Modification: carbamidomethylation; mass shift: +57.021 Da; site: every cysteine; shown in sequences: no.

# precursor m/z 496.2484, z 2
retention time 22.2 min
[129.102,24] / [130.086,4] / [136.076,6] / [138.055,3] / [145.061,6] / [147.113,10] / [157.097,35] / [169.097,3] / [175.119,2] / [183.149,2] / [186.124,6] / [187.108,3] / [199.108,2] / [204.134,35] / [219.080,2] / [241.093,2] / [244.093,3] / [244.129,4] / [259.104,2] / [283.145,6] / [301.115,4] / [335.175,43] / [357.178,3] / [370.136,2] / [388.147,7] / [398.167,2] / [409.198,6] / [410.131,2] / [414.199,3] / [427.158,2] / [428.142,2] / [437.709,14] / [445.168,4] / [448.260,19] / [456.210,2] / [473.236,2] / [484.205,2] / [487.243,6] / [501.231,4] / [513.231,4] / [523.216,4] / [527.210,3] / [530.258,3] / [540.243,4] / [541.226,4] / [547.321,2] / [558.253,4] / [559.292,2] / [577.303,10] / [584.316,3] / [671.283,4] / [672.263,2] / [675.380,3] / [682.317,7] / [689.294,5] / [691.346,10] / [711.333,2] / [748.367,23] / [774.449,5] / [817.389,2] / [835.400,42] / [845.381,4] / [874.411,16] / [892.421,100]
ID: VGSGNEIMGK
P(correct): 0.99
Lower-ranked matches: none
Calculated monoisotopic mass: 990.4804 Da; Precursor error: +1.8 ppm; Intensity explained: 81%; Source protein: Zinc protease (SMUL_1471, A0AA86ANK6); Observed mass: 990.482 Da; Order not shown by the fragments: none
Peak labels:
y9 892.42
y3 335.18
y8 835.40
y2 204.13
b2 157.10
a2 129.10
y7 748.37
y4 448.26
y9-H2O 874.41
y9-H2O^2+ 437.71
y5 577.30
y6 691.35
y1 147.11
int SGNE 388.15
int GS 145.06
precursor-H2O^2+ 487.24
y8-H2O^2+ 409.20
y2-H2O 186.12
b3 244.13
y1-NH3 130.09
int GNE 301.12
b9 845.38
y2-NH3 187.11
int NE 244.09
int NEI 357.18
int GNEI 414.20
b6-NH3 527.21
y5-H2O 559.29
int SGN-H2O 241.09
int SGN 259.10
b5-NH3 398.17
y8-H2O 817.39

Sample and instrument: Species listed for the study: Sulfurospirillum multivorans and Sulfurospirillum cavolei NBRC 109482. The protease here was trypsin. Fragmentation: HCD; instrument: Orbitrap Fusion.